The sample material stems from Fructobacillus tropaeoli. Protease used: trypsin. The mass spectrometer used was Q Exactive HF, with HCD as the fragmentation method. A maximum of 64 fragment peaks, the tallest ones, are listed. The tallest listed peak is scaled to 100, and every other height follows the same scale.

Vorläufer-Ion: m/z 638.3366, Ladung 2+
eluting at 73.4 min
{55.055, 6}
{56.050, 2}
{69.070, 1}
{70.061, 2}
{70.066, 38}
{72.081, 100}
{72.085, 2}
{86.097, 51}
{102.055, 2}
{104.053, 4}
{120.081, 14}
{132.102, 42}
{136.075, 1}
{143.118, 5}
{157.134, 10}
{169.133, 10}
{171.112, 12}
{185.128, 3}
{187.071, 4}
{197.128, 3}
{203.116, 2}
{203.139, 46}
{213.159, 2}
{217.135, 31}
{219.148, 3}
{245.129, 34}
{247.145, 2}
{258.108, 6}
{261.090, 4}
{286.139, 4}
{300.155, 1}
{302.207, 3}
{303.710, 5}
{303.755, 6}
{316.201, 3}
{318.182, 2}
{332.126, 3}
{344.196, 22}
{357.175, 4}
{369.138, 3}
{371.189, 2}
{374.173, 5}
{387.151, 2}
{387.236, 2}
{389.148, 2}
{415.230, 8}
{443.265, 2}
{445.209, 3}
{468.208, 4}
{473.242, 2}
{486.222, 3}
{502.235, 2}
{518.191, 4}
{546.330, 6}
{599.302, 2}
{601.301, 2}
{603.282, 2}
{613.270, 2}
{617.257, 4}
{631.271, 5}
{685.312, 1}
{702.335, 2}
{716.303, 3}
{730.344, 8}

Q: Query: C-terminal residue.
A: Leucine or isoleucine, symbol L/I.

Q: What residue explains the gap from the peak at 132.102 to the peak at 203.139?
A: The peaks are 71.037 apart, matching alanine (A) with residue mass 71.037.

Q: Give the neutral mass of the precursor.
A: Neutral mass = 2 × (m/z − 1.00728) = 1274.659 Da.

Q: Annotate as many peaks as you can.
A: {"132.102": "y1 +L", "203.139": "y2 +A", "302.207": "y3 +V", "546.330": "y5 +PF", "245.129": "b2 +IM", "374.173": "b3 +E", "445.209": "b4 +A", "502.235": "b5 +G", "631.271": "b6 +E", "730.344": "b7 +V", "185.128": "y2-H2O", "613.270": "b6-H2O", "217.135": "a2", "603.282": "a6", "143.118": "internal VA-CO", "169.133": "internal VP-CO", "171.112": "internal VA", "187.071": "internal GE", "197.128": "internal VP", "219.148": "internal FV-CO", "247.145": "internal FV", "258.108": "internal EAG", "261.090": "internal ME", "286.139": "internal GEV", "318.182": "internal FVA", "332.126": "internal MEA", "344.196": "internal VPF", "357.175": "internal AGEV", "387.151": "internal EAGE", "389.148": "internal MEAG", "443.265": "internal VPFV", "473.242": "internal EVPF", "70.066": "Imm-P", "72.081": "Imm-V", "86.097": "Imm-L/I", "102.055": "Imm-E", "104.053": "Imm-M", "120.081": "Imm-F"}

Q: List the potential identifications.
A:
1. IMEAGEVPFVAL (0.99)

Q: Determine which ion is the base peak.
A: The peak at m/z 72.081 is the ion Imm-V, which here means the immonium ion of valine.